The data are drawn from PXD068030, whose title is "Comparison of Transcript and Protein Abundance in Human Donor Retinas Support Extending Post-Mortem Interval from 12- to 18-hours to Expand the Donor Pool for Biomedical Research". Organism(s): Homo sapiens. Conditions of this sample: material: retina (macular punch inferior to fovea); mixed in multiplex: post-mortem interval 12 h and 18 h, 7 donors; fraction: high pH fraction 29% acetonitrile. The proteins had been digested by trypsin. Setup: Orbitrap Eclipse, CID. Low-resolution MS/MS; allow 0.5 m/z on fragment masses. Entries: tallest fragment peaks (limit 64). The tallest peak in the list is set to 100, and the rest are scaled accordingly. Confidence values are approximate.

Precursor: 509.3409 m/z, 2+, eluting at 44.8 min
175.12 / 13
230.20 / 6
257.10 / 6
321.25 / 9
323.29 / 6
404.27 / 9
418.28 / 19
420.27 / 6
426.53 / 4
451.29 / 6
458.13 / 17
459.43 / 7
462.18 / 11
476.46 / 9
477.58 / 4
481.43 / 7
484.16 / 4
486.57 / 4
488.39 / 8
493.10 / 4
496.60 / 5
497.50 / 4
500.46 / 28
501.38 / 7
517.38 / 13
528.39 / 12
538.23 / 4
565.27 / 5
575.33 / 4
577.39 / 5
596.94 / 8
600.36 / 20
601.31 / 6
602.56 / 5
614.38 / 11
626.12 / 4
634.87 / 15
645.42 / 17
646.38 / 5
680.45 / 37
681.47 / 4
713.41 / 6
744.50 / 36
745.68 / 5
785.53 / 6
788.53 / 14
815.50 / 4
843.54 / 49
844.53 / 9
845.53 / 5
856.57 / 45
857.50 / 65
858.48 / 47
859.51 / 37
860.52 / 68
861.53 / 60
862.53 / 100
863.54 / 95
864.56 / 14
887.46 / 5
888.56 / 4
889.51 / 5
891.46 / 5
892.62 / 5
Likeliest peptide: [TMTpro]-IVGAVVR
Match probability: 70%
Other candidates: something else - 30%
Observed mass: 1016.667 Da
Assigned peaks: 175.12 [y1] | 600.36 [y6] | 418.28 [b1] | 517.38 [b2] | 645.42 [b4] | 744.50 [b5] | 843.54 [b6] | 257.10 [y2-NH3] | 500.46 [parent-H2O²⁺] | 601.31 [y6 iso1] | 646.38 [b4 iso1] | 745.68 [b5 iso1] | 844.53 [b6 iso1]